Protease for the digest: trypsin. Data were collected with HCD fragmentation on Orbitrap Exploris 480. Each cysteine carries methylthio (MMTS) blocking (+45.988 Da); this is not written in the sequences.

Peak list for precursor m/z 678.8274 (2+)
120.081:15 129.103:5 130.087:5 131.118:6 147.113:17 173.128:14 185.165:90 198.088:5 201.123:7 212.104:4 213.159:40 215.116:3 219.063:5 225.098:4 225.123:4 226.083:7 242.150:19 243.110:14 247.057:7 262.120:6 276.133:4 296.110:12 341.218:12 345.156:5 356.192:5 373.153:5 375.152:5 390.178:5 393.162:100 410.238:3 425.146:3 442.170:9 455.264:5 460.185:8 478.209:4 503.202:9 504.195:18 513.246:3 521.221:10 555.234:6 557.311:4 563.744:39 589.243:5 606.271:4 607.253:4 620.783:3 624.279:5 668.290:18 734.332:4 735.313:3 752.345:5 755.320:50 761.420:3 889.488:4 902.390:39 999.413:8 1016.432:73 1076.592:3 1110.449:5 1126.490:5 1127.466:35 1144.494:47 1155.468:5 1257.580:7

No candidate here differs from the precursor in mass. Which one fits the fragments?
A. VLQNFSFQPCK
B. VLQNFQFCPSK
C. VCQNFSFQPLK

Best fit: A

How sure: 99%
Labelled peaks: 393.16 = y3 | 185.17 = a2 | 1016.43 = y8 | 755.32 = y6 | 1144.49 = y9 | 213.16 = b2 | 563.74 = y9-H2O²⁺ | 902.39 = y7 | 1127.47 = y9-NH3 | 242.15 = int. LQ | 668.29 = y5 | 504.20 = y4-NH3 | 147.11 = y1 | 120.08 = imm(F) | 243.11 = int. QN | 296.11 = y2 | 341.22 = b3 | 521.22 = y4 | 999.41 = y8-NH3 | 1257.58 = y10 | 247.06 = int. PC | 262.12 = int. NF | 390.18 = int. QNF | 129.10 = y1-H2O | 1126.49 = y9-H2O | 455.26 = b4 | 375.15 = y3-H2O | 219.06 = int. PC-CO | 356.19 = int. LQN | 130.09 = y1-NH3 | 276.13 = int. FQ | 620.78 = y10-NH3²⁺ | 215.12 = int. QN-CO